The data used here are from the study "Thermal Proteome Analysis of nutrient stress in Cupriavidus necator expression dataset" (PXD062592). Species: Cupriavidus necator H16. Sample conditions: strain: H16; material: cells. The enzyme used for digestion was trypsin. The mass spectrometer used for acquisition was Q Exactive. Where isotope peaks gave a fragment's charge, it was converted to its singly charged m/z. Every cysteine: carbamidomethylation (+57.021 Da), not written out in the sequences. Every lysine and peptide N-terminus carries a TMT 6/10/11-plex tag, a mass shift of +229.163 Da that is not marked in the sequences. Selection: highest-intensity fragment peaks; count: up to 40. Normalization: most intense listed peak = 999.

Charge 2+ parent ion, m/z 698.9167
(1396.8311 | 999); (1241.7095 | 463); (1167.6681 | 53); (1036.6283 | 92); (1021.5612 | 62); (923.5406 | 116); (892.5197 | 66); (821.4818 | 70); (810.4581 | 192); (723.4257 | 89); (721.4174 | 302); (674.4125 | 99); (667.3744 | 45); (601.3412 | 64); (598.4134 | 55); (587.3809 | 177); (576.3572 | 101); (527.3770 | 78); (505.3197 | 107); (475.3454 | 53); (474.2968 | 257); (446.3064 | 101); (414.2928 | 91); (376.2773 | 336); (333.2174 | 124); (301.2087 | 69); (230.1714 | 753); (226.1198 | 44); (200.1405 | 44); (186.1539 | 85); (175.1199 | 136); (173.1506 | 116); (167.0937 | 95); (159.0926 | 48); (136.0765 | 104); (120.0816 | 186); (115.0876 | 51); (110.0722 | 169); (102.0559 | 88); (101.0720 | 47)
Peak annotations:
- 376.2773: y(1) +K
- 505.3197: y(2) +E
- 576.3572: y(3) +A
- 723.4257: y(4) +F
- 810.4581: y(5) +S
- 923.5406: y(6) +L
- 1036.6283: y(7) +L
- 474.2968: b(2) +ML
- 587.3809: b(3) +L
- 674.4125: b(4) +S
- 821.4818: b(5) +F
- 892.5197: b(6) +A
- 1021.5612: b(7) +E
- 333.2174: a(1)
- 1396.8311: precursor
- 102.0559: imm(E)
- 120.0816: imm(F)
- 230.1714: intact tag
Putative IDs: {"MLLSFAEK": "secure"}
Mods: only the fixed ones | Share of listed intensity explained: 63% | Source protein: Nucleoid occlusion factor SlmA (slmA, Q0KF59) | Residues: 122-129 | Taxon: Cupriavidus necator | Order not shown by the fragments: none